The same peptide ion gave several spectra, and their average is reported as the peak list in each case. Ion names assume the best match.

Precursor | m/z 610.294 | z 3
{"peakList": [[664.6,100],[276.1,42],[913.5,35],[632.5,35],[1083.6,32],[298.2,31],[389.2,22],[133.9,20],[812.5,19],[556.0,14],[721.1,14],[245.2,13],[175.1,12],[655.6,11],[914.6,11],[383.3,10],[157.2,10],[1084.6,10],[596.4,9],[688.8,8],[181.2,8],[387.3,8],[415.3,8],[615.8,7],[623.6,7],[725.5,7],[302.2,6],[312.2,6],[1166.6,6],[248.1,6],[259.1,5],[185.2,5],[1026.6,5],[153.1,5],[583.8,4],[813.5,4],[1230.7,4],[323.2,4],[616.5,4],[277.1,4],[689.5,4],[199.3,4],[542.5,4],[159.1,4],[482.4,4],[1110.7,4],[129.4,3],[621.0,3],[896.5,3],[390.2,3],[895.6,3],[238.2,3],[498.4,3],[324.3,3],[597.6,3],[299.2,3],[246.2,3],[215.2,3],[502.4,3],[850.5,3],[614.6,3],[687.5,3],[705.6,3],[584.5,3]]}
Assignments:
mz,ion
175.1,y1 +R
312.2,y2 +H
383.3,y3 +A
482.4,y4 +V
596.4,y5 +N
725.5,y6 +E
812.5,y7 +S
913.5,y8 +T
1026.6,y9 +L
1083.6,y10 +G
542.5,y10^2+
1230.7,y11 +M[Oxidation]
615.8,y11^2+
664.6,y12^2+ +P
721.1,y13^2+ +L
276.1,b2 +DC[Carbamidomethyl]
389.2,b3 +L
502.4,b4 +L
157.2,y1-18
895.6,y8-18
896.5,y8-17
655.6,y12-18^2+
248.1,a2
390.2,b3 iso1
597.6,y5 iso1
813.5,y7 iso1
914.6,y8 iso1
1084.6,y10 iso1
Rank 1: DC[Carbamidomethyl]LLPM[Oxidation]GLTSENVAHR
Confidence: almost certain
Mods: carbamidomethylation on C2 and oxidation on M6; Calculated monoisotopic mass: 1827.8608 Da; Stretches of unproven order: D1-C2

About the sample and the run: Sample: Zea mays. Fragmentation used: HCD. Fragment masses are of low resolution, good to about 0.5 m/z.